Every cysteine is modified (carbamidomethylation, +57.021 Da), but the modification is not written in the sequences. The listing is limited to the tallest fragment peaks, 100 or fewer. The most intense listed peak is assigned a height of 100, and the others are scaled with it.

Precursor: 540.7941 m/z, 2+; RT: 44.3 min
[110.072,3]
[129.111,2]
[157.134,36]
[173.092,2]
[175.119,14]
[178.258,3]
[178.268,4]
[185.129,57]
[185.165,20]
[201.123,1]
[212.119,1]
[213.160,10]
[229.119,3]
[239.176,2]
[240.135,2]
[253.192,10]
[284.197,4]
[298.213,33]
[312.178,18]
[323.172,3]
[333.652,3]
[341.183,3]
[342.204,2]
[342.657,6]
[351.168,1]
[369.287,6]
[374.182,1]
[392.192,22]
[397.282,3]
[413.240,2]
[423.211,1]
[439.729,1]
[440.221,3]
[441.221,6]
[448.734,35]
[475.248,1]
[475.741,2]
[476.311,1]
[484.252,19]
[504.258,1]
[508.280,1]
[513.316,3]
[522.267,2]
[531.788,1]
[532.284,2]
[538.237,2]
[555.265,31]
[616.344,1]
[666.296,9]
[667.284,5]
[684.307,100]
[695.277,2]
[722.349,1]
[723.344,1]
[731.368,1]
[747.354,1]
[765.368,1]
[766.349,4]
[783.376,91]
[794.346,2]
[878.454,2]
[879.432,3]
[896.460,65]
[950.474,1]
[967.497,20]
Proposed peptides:
1) LALVENEHR (prob. 0.99)
Mods: none
Mass error: +1.2 ppm
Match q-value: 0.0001
Neutral mass: 1079.574 Da
Order taken from the database: none
Peak assignments:
imm H	110.072
a_2+	157.134
y_1+	175.119
b_2+	185.129
int LV-CO	185.165
int VE-CO	201.123
int LV	213.160
int VE	229.119
int ALV	284.197
b_3+	298.213
y_2+	312.178
y_5-H2O++	333.652
int LVE	342.204
y_5++	342.657
a_4+	369.287
y_6++	392.192
b_4+	397.282
int ALVE	413.240
y_3-H2O+	423.211
y_7-H2O++	439.729
y_7-NH3++	440.221
y_3+	441.221
y_7++	448.734
y_8-H2O++	475.248
y_8-NH3++	475.741
y_8++	484.252
prec-H2O++	531.788
prec-NH3++	532.284
y_4-NH3+	538.237
y_4+	555.265
y_5-H2O+	666.296
y_5-NH3+	667.284
y_5+	684.307
y_6-H2O+	765.368
y_6-NH3+	766.349
y_6+	783.376
y_7-H2O+	878.454
y_7-NH3+	879.432
y_7+	896.460
y_8-NH3+	950.474
y_8+	967.497

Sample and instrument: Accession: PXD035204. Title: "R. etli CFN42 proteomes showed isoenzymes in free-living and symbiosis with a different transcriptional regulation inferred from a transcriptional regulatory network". Sample source (organism): Rhizobium etli CFN 42. The sample: strain: CFN42; material: free-living cells; setting: free-living culture; time: 6 h growth; medium: minimal medium with ammonium chloride and succinate. For digestion, trypsin was used. Acquisition: HCD on LTQ.